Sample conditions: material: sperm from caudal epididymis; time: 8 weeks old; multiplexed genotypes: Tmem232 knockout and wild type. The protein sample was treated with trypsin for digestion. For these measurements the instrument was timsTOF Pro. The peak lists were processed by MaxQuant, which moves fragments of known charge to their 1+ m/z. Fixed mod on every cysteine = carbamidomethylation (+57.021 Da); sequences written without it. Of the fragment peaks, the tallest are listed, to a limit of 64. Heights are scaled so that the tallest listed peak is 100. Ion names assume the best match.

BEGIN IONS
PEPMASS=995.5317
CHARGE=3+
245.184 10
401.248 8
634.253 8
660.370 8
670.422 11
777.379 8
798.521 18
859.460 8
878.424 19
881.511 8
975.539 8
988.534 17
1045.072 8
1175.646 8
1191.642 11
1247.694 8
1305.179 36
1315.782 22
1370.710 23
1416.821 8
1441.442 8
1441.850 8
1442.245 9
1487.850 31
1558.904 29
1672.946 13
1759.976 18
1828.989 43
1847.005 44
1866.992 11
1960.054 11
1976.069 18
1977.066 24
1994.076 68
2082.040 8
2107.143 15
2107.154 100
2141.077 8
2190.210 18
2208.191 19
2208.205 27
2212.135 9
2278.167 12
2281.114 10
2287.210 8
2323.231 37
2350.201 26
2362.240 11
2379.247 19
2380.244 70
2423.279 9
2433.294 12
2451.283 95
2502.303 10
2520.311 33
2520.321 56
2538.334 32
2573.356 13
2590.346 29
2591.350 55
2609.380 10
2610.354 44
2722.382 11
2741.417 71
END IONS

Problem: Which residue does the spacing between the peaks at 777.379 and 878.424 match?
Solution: The step is 101.045; threonine (T) has residue mass 101.048 and matches it.

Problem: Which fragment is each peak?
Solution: 245.184: y2, 777.379: y8, 878.424: y9, 670.422: b6, 798.521: b7, 1315.782: b12, 1416.821: b13, 1487.850: b14, 1558.904: b15, 1672.946: b16, 1759.976: b17, 1847.005: b18, 1994.076: b19, 2107.154: b20, 2208.205: b21, 2323.231: b22, 2380.244: b23, 2451.283: b24, 2538.334: b25, 2609.380: b26, 1305.179: b26 2+, 1370.710: b27 2+, 1828.989: b18-H2O, 1976.069: b19-H2O, 1977.066: b19-NH3, 988.534: b19-H2O 2+, 1045.072: b20-H2O 2+, 2190.210: b21-H2O, 2362.240: b23-H2O, 2433.294: b24-H2O, 2520.311: b25-H2O, 2591.350: b26-H2O, 2722.382: b27-H2O, 2423.279: a24

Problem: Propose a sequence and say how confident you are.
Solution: LKPAFIKPYGTVTAANSSFLTDGASAMLI (99%)

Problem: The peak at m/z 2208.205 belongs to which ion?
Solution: m/z 2208.205 is b21: the first 21 residues (LKPAFIKPYGTVTAANSSFLT), charge 1+.

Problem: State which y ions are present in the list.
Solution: y2, y8 and y9.

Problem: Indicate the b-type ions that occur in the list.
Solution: b6, b7, b12, b13, b14, b15, b16, b17, b18, b19, b20, b21, b22, b23, b24, b25, b26 and b27.

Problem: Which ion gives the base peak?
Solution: It is b20 at m/z 2107.154: the first 20 residues (LKPAFIKPYGTVTAANSSFL), charge 1+.